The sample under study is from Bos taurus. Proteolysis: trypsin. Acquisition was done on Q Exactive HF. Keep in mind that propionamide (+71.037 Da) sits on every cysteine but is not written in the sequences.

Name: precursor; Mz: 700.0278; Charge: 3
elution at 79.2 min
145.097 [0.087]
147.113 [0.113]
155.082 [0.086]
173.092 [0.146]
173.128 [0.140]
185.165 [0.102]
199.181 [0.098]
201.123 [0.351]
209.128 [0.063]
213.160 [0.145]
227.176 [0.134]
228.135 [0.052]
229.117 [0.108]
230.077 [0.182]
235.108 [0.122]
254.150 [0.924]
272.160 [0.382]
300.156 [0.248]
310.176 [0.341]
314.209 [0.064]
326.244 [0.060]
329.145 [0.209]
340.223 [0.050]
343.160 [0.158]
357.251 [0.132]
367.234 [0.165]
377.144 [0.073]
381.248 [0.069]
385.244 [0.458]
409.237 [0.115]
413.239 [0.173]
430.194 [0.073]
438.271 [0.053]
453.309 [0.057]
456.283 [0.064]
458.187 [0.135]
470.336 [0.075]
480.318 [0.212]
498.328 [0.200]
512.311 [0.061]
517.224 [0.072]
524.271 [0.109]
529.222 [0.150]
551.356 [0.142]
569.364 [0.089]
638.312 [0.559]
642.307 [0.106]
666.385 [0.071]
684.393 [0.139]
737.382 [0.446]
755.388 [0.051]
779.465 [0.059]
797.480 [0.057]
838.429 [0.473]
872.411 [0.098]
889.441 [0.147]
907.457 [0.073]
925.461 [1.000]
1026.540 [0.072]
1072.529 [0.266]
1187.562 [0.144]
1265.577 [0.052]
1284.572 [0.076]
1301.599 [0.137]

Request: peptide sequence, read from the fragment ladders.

A neutral mass of 2097.062 Da follows from the precursor at m/z 700.0278 with charge 3+.

y series from the C-terminal end, starting value H2O + H+ (19.018):
y1 147.113: +128.095 = K
y2 310.176: +163.063 = Y
y4 524.271: +214.095 = maybe D + V; order not shown
y5 638.312: +114.041 = N
y6 737.382: +99.070 = V
y7 838.429: +101.047 = T
y8 925.461: +87.032 = S
y9 1072.529: +147.068 = F
y10 1187.562: +115.033 = D
y11 1301.599: +114.037 = N
The gap from the last y ion to the whole peptide (MH+) is 796.47, which corresponds to residues left unassigned

b ladder from the N-terminus, baseline proton = 1.007:
b2 173.092: +172.085 = maybe A + T; order not shown
b3 272.160: +99.068 = V
b4 385.244: +113.084 = L/I
b5 498.328: +113.084 = L/I
b6 569.364: +71.036 = A
b7 684.393: +115.029 = D
b8 797.480: +113.087 = L/I
b10 1026.540: +229.060 = maybe D + N; order not shown

The steps fix [gap 172.085]VLLADLNDFSTVN[gap 214.095]YK, where a mass stands for residues that they leave open. Read L as L or I.

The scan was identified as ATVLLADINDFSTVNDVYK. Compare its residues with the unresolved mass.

172.085 Da is AT, whose residues add up to 172.085.
214.095 Da is DV, whose residues add up to 214.095.
Peptide mass: 2097.063 Da (calculated).

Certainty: 0.99
Ion assignments: 145.097: a2, 147.113: y1, 155.082: b2-18, 173.092: b2, 173.128: TV-28 internal, 185.165: VL-28 internal, 199.181: LL-28 internal, 201.123: TV internal, 213.160: VL internal, 227.176: LL internal, 228.135: IN internal, 229.117: DI internal, 230.077: ND internal, 235.108: FS internal, 254.150: b3-18, 272.160: b3, 300.156: LAD internal, 310.176: y2, 314.209: TVL internal, 326.244: VLL internal, 329.145: VND internal, 343.160: DIN internal, 357.251: a4, 367.234: b4-18, 377.144: NDF internal, 385.244: b4, 413.239: LLAD internal, 430.194: TVND internal, 458.187: DIND internal, 470.336: a5, 480.318: b5-18, 498.328: b5, 524.271: y4, 551.356: b6-18, 569.364: b6, 638.312: y5, 666.385: b7-18, 684.393: b7, 737.382: y6, 779.465: b8-18, 797.480: b8, 838.429: y7, 907.457: y8-18, 925.461: y8, 1026.540: b10, 1072.529: y9, 1187.562: y10, 1284.572: y11-17, 1301.599: y11